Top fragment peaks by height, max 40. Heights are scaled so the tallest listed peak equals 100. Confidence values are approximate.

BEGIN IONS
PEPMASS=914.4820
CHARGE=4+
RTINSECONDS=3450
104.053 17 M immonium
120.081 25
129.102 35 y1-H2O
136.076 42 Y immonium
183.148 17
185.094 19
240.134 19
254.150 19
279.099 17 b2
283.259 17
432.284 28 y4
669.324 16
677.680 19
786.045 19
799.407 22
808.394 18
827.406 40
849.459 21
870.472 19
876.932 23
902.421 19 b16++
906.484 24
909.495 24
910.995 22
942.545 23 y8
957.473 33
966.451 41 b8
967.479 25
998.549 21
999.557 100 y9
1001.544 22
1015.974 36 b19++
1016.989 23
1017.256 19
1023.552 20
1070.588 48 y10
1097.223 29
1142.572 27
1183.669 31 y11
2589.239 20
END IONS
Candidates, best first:
#1 YDPSNYLLMHAMGPNVAGVIGTAVIAGYYIATLAK	good, 90%
Modified residues: none; Elemental formula: C168H260N40O47S2; Calculated mass: 3653.8626 Da; Mass error: +9.9 ppm; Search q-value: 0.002; Source protein: Sodium ion-translocating decarboxylase, beta subunit (Amuc_0204, B2UM99); Residues: 520-554; Measured neutral mass: 3653.899 Da

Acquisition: Species: Akkermansia muciniphila ATCC BAA-835. Sample conditions: strain: MucT (ATCC BAA-835); material: cells; medium: basal medium; treatment: vehicle control; time: 21 h. Protease for the digest: trypsin. Spectra were acquired by HCD fragmentation; the instrument was Orbitrap Exploris 480.